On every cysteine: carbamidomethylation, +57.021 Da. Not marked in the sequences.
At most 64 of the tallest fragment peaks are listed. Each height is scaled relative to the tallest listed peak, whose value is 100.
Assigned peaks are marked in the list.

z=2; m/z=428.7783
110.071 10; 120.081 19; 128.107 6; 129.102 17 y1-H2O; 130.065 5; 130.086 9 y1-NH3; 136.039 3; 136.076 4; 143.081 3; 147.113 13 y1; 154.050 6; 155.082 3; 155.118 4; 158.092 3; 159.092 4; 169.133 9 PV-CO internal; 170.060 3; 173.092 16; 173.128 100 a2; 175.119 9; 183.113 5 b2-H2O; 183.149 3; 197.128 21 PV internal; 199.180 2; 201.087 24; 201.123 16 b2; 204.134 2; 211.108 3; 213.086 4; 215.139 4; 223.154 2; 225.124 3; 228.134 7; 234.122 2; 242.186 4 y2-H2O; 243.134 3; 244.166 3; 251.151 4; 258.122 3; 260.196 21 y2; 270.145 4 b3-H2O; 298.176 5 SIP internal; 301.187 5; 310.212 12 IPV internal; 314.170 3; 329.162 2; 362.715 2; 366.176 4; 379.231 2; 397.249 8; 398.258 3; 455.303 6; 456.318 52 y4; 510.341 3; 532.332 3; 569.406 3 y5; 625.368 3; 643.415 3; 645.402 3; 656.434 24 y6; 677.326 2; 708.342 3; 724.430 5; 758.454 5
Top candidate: TVSIPVLK [0.99]
PTMs: none
Formula: C40H73N9O11
Monoisotopic mass: 855.5430 Da
Share of listed intensity explained: 57%
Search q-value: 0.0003
Precursor neutral mass: 855.542 Da

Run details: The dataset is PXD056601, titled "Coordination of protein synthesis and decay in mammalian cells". The sample was obtained from Mus musculus. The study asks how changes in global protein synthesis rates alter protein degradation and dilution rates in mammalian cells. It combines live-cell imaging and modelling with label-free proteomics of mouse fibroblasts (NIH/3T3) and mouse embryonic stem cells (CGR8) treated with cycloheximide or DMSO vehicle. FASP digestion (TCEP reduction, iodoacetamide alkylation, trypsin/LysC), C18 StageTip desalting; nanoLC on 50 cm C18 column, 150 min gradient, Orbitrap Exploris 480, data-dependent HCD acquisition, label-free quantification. Proteolysis was carried out with trypsin. The instrument was Orbitrap Exploris 480, and the fragmentation method was HCD.